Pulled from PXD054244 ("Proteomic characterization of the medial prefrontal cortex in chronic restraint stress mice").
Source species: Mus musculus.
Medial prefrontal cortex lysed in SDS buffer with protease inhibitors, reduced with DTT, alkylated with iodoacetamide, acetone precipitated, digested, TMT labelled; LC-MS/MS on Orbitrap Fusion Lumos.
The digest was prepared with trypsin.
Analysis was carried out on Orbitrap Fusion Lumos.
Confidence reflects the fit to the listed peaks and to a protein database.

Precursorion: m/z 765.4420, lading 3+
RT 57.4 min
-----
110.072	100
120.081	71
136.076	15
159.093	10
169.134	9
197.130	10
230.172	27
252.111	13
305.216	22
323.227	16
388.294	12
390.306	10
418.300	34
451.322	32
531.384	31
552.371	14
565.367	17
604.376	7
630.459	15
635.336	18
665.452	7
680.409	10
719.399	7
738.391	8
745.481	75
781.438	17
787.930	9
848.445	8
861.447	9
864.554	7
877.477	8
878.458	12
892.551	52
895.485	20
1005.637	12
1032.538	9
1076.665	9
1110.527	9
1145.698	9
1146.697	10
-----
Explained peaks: 451.322 = y1 +K(tmtpro), 565.367 = y2 +N, 781.438 = y4 +TD, 895.485 = y5 +N, 1032.538 = y6 +H, 418.300 = b1 +(tmtpro)-L, 531.384 = b2 +I, 630.459 = b3 +V, 745.481 = b4 +D, 892.551 = b5 +F, 1005.637 = b6 +L, 1076.665 = b7 +A, 877.477 = y5-H2O, 878.458 = y5-NH3, 1145.698 = b8-H2O, 390.306 = a1, 864.554 = a5, 252.111 = int. HN, 110.072 = imm. H, 120.081 = imm. F, 305.216 = tag ion, 1146.697 = b8-H2O+i
Peptide: (tmtpro)-LIVDFLASVHNTDNK(tmtpro) [99%]
Elemental formula: C91[13C]14H170N22[15N]4O30
Calculated monoisotopic mass: 2293.2927 Da
Taxon: Mus musculus
Precursor neutral mass: 2293.304 Da
Order not fixed by the main ion series: S8-V9, T12-D13